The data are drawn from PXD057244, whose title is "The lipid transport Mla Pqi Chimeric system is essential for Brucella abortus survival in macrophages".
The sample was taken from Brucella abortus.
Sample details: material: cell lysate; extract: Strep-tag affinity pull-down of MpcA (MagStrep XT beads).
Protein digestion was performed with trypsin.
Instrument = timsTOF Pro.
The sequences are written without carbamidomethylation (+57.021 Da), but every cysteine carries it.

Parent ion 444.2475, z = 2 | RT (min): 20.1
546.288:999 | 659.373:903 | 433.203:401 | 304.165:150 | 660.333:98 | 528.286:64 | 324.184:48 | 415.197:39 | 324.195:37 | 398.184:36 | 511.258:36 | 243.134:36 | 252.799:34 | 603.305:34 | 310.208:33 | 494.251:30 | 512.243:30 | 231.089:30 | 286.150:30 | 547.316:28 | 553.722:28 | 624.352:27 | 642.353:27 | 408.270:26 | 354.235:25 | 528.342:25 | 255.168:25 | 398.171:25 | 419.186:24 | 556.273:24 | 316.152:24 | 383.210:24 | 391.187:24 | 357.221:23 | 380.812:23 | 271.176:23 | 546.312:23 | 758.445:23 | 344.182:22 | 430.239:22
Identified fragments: 304.165: y2 | 433.203: y3 | 546.288: y4 | 659.373: y5 | 758.445: y6 | 286.150: y2-H2O | 415.197: y3-H2O | 528.286: y4-H2O | 642.353: y5-NH3 | 324.195: b3-H2O | 243.134: LE internal
Proposed peptide: EVILEER
Certainty: 0.99
Modifications: none
Elemental formula: C38H66N10O14
Theoretical neutral mass: 886.4760 Da
Mass error: +5.0 ppm
Cleavages seen: 5 of 6
Protein: Hypothetical protease (BruAb2_0203, Q579N7)
Species: Brucella abortus